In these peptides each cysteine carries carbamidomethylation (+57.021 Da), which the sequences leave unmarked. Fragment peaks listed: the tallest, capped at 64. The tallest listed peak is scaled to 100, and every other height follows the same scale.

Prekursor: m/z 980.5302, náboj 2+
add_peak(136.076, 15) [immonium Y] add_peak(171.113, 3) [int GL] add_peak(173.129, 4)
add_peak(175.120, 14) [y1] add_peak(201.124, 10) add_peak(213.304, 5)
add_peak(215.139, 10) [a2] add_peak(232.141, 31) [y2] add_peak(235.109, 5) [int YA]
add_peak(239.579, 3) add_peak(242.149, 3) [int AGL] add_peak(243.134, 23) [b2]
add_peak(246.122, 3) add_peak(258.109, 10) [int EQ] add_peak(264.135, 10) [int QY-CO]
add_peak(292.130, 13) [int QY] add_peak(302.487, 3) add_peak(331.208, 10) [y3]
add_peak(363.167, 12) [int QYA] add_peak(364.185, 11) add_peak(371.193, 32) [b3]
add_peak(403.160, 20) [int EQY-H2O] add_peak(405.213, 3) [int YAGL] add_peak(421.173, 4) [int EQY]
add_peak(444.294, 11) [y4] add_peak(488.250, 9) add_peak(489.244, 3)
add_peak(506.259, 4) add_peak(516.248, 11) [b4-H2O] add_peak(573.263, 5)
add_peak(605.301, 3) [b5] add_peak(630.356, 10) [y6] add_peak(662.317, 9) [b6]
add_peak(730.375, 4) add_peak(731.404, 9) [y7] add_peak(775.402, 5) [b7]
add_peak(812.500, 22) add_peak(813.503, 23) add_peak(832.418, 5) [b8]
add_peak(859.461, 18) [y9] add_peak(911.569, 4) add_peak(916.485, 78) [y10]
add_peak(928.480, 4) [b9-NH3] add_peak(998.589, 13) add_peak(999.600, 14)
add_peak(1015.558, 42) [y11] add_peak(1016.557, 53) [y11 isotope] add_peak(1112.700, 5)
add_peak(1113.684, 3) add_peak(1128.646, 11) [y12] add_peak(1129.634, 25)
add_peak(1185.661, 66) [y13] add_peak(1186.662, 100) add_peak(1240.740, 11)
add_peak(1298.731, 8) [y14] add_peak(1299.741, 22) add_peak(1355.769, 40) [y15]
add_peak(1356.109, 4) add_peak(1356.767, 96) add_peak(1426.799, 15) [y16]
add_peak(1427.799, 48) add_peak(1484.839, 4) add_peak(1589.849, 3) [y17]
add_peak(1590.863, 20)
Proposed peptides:
#1 LEQYAGLGLVGGATGELVGR [0.99]
Molecular formula: C86H142N24O28; Mass error: +1.7 ppm; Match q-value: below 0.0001; From protein: Argininosuccinate synthase (argG, A0ACD4B6H0); Observed mass: 1959.046 Da; Order not fixed by the main ion series: L1-E2, G12-A13, G15-E16

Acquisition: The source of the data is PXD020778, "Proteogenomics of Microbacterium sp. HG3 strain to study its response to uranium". Derived from Microbacterium sp. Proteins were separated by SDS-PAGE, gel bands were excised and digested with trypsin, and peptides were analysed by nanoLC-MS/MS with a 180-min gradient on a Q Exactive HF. Sample details: strain: HG3. The protein sample was treated with trypsin for digestion. Instrument for these spectra: Q Exactive HF.